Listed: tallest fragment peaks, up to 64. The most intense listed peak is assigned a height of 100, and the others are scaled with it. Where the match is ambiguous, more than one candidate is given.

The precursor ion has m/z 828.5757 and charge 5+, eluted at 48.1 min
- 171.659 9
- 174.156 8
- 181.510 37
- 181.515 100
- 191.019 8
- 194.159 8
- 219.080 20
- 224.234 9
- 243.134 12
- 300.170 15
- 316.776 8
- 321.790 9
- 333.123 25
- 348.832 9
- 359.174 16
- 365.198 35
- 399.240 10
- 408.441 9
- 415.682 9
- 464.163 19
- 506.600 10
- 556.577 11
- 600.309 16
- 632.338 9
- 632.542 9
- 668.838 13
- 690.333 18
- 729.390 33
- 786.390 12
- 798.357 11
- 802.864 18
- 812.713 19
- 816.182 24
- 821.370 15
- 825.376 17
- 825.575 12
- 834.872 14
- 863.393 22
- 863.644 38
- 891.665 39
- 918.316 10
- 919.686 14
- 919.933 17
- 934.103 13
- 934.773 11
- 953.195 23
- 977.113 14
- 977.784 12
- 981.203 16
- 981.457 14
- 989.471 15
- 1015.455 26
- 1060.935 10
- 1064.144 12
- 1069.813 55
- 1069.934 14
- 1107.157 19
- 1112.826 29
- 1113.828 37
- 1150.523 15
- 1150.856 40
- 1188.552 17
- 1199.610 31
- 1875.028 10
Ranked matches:
1. AM(ox)NMLLLEYDEDEEHFVSEYEKAHPLEMPSALADR | 0.90
Modifications: oxidation on M2; Chemical formula: C180H272N44O62S3; Monoisotopic mass: 4137.8646 Da; Precursor error: -5.4 ppm; Bonds covered: 14 of 34; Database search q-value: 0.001; Protein: Uncharacterized protein (CHLRE_01g032150v5, A0A2K3E6T1); Position in protein: 729-763; Measured neutral mass: 4137.842 Da; Order not fixed by the main ion series: A1-M2, D12-A23, P25-L26, E27-M28, S30-R35
Matched peaks: y6 632.34, y7 729.39, y7++ 365.20, y9 989.47, y11 1199.61, y11++ 600.31, y12++ 668.84, y24+++ 934.10, y25+++ 977.11, y26+++ 1015.46, y27+++ 1069.81, y28+++ 1112.83, y29+++ 1150.52, b2 219.08, b3 333.12, b4 464.16, b6 690.33, b7-NH3 786.39, int(NML) 359.17, y29+++ 13C 1150.86

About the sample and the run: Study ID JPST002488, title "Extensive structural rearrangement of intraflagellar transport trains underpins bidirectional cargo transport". The sample under study is from Chlamydomonas reinhardtii. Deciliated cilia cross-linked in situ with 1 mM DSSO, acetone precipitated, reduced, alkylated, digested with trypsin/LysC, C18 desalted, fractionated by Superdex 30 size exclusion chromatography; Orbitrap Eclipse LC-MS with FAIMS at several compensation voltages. Sample conditions: strain: CC-4422 (dhc1b-3, mt+); genotype: dhc1b-3 temperature-sensitive dynein-2 heavy chain mutant; material: cilia; treatment: 34 °C for 10 hours, in situ DSSO cross-linking; medium: Tris-acetate-phosphate (TAP); extract: DSSO cross-linked peptides, size exclusion chromatography fraction; fraction: SEC A3. The peptides result from digestion with trypsin. Instrument of acquisition: Orbitrap Eclipse.